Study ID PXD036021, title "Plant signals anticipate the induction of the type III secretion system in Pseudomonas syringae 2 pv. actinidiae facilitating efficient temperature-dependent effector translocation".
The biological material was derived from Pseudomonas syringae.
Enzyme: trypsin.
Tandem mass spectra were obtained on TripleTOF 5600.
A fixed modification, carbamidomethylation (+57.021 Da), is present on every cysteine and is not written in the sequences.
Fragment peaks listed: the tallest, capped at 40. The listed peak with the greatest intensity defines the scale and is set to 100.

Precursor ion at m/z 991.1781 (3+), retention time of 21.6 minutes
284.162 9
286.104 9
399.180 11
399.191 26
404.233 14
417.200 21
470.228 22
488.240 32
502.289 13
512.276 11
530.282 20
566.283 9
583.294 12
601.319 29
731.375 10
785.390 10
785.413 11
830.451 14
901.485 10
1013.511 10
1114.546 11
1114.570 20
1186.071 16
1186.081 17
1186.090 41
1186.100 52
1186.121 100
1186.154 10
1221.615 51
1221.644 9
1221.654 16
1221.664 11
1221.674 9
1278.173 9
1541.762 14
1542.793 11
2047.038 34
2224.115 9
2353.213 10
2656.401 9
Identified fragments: [(404.23, "y3+"), (785.39, "y6+"), (1013.51, "y8+"), (1114.55, "y9+"), (1541.76, "y13+"), (2047.04, "y18+"), (1186.10, "y21++"), (1221.62, "y22++"), (1278.17, "y23++"), (2656.40, "y24+"), (417.20, "b4+"), (530.28, "b5+"), (601.32, "b6+"), (2353.21, "y21-H2O+"), (399.19, "b4-H2O+"), (512.28, "b5-H2O+"), (502.29, "a5+")]
Possible identities:
  LDSTLAPNLPTAHVADQITLDFAYWAK	probable, 90%
Molecular formula: C137H207N33O41
Cleavages seen: 10 of 26